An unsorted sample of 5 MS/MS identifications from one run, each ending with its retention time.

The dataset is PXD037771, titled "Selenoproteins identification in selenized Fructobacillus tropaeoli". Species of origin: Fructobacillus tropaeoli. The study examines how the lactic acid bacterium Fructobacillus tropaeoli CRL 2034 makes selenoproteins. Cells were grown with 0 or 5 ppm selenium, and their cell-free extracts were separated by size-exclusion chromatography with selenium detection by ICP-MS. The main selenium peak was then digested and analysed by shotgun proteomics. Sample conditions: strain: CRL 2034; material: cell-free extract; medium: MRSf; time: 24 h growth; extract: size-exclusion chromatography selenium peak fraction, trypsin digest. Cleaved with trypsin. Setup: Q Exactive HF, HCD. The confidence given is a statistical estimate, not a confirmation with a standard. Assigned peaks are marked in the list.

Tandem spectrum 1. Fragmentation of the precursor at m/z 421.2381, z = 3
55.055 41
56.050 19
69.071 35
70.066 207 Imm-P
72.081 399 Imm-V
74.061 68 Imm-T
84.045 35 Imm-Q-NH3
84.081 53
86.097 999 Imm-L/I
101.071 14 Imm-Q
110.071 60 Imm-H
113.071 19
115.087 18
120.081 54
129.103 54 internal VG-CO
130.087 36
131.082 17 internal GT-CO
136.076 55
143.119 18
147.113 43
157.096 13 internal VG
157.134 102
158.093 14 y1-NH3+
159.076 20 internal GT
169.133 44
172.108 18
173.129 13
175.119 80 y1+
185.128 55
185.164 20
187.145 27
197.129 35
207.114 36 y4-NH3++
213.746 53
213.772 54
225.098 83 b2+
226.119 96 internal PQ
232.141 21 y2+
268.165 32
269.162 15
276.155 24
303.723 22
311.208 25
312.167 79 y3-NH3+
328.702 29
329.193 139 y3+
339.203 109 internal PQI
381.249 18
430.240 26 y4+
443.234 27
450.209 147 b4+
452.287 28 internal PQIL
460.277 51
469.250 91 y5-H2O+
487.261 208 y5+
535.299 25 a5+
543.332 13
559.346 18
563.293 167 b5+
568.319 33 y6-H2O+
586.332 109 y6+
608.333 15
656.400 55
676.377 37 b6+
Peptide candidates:
  SHPQILVGTPGR, probability 99%
Recorded at 42.0 min

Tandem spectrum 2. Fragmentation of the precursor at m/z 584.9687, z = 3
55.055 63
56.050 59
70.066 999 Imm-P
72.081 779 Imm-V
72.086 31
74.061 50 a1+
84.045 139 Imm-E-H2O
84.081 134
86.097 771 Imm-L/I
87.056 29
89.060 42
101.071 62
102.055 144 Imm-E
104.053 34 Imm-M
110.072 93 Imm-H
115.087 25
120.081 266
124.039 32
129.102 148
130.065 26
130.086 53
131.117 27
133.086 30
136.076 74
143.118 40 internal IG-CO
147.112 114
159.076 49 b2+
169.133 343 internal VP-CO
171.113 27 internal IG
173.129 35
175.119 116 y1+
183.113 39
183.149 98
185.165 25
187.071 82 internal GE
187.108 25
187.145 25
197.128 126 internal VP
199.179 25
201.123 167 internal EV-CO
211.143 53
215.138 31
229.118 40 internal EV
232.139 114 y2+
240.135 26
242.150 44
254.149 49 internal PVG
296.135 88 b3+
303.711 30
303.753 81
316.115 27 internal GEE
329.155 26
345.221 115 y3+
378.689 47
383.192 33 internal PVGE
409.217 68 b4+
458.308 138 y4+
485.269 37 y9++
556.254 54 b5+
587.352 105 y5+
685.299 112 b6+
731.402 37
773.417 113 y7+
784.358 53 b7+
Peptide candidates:
  TGHIM(+15.99)EVPVGEELIGR, probability 99%
Recorded at 55.6 min

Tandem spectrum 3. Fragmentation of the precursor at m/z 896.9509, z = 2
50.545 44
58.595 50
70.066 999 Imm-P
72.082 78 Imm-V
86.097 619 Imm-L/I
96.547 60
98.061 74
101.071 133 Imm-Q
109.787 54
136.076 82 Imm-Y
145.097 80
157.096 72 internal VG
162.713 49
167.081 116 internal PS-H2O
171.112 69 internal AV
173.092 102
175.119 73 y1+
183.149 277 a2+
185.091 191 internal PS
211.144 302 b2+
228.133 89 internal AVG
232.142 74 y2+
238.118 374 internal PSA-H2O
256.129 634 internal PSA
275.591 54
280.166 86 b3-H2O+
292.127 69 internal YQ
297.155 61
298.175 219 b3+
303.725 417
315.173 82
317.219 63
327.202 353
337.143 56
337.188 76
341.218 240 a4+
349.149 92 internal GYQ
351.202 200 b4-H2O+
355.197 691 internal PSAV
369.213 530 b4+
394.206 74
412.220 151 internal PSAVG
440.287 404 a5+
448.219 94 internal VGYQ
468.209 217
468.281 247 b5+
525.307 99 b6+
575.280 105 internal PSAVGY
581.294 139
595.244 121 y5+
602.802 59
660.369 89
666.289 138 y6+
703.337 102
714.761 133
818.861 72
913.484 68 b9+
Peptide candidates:
  IPSAVGYQPTLASEM(+15.99)GR, probability 99%
Recorded at 49.8 min

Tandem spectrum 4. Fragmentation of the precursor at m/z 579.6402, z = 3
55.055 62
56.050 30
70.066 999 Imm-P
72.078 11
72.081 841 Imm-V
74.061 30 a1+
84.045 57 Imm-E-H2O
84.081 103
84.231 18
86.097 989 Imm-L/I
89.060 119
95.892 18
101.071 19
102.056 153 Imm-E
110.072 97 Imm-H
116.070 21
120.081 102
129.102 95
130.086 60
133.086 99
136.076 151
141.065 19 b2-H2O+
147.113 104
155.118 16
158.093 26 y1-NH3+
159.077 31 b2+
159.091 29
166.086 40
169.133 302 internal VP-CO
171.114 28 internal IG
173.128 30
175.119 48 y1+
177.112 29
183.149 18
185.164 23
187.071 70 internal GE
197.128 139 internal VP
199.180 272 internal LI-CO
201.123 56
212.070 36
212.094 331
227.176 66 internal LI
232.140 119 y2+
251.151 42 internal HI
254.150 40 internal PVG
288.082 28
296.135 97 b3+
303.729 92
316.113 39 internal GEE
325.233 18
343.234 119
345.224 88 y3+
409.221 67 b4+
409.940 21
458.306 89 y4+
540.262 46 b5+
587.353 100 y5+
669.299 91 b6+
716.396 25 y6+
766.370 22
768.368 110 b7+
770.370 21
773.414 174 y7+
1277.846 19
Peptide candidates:
  TGHIMEVPVGEELIGR, probability 99%
Recorded at 60.5 min

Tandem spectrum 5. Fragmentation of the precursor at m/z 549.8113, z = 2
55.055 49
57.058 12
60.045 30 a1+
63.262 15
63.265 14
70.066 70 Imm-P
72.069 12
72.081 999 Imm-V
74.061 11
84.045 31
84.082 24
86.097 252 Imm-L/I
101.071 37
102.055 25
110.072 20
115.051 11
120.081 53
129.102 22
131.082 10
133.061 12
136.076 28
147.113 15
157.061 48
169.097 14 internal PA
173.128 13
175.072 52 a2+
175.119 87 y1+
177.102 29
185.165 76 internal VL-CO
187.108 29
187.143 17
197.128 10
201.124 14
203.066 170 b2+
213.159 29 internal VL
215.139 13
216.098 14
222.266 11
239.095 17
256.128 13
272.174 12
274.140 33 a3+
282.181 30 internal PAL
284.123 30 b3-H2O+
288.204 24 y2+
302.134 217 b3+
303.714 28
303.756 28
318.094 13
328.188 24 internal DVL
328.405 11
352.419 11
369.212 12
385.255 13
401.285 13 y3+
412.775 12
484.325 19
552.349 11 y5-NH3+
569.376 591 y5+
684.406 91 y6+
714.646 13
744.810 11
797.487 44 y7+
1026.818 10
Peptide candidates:
  SDVLDPALLR, probability 99%
Recorded at 57.5 min